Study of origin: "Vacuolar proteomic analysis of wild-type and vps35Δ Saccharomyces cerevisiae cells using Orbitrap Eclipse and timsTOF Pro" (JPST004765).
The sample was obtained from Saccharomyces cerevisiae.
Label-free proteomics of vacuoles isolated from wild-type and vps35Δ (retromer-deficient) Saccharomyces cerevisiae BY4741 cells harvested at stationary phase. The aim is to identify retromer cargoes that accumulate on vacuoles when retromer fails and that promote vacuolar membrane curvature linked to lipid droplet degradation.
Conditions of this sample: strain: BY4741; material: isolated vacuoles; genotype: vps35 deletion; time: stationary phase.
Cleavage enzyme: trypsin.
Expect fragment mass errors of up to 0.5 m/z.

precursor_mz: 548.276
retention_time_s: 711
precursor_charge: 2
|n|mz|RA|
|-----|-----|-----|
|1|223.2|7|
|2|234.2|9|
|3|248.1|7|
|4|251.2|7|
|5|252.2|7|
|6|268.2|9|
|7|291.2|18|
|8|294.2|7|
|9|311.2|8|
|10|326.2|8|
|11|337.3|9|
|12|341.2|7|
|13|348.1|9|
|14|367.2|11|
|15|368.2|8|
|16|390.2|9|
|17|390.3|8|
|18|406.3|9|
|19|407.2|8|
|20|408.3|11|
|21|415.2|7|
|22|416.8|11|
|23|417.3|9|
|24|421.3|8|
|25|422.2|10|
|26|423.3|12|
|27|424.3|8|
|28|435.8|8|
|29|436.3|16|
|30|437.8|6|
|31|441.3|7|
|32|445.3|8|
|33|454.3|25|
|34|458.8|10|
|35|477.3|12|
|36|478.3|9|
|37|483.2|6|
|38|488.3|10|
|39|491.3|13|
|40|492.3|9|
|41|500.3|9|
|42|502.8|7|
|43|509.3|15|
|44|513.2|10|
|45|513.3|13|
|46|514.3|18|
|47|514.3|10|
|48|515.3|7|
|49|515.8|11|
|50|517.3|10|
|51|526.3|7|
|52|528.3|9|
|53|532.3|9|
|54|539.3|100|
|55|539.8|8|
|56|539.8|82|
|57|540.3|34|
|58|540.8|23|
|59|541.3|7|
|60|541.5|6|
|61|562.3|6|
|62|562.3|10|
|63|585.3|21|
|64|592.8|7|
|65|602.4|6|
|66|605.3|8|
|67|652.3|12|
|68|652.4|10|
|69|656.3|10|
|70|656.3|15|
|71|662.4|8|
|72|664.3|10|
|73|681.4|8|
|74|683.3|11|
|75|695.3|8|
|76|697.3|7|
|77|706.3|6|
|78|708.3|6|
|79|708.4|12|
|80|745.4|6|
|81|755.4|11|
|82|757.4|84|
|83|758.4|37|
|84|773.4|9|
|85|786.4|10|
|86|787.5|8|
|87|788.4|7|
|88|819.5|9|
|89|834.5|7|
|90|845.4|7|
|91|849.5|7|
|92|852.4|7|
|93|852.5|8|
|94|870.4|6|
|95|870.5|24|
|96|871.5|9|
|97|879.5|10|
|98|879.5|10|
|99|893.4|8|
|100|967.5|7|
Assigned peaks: 234.2 y2, 291.2 y3, 454.3 y4, 585.3 y5, 656.3 y6, 757.4 y7, 870.5 y8, 435.8 y8²⁺, 967.5 y9, 852.5 y8-H2O, 422.2 b4-H2O, 423.3 b4-NH3, 845.4 b8-NH3, 311.2 a3, 834.5 a8, 539.3 p-H2O²⁺, 758.4 y7+i, 871.5 y8+i
Matches: {"QPITAMYGSK": "99%"}
Modifications: none
Formula: C48H78N12O15S
Theoretical neutral mass: 1094.5430 Da
Share of listed intensity explained: 33%
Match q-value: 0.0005
From protein: Uncharacterized protein YJL132W (YJL132W, P47014)
Peptide ends: one end was not made by the enzyme
Order not shown by the fragments: S9-K10